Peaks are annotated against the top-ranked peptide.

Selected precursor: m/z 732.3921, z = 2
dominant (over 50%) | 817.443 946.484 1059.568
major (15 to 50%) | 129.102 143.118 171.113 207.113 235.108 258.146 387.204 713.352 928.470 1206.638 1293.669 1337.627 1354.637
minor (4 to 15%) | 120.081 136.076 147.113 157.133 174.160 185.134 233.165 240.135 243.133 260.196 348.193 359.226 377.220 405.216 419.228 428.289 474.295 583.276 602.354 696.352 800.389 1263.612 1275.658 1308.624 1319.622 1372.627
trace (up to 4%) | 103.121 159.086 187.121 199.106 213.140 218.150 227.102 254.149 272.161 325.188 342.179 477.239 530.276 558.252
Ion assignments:
mz,ion
147.113,y1
260.196,y2
474.295,y4
602.354,y5
817.443,y7
946.484,y8
1059.568,y9
1206.638,y10
1293.669,y11
171.113,b2
258.146,b3
405.216,b4
129.102,y1-H2O
928.470,y8-H2O
1275.658,y11-H2O
240.135,b3-H2O
387.204,b4-H2O
143.118,a2
377.220,a4
207.113,internal SF-CO
235.108,internal SF
243.133,internal IE
348.193,internal SFI
477.239,internal SFIE
120.081,imm F
Best hit: AVSFIESQQDVLK
Probability: 99%
Elemental formula: C65H106N16O22; Monoisotopic mass: 1462.7668 Da; Error: +2.0 ppm; Share of listed intensity explained: 72%; Bonds covered: 9 of 12; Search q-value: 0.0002
Further peaks fit a co-eluting peptide: LASAYTYLGDYTK, 2+, precursor 733.36. Ions: b3 272.161, y5 583.276, y6 696.352, b12 1319.622

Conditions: Protein digestion was performed with trypsin.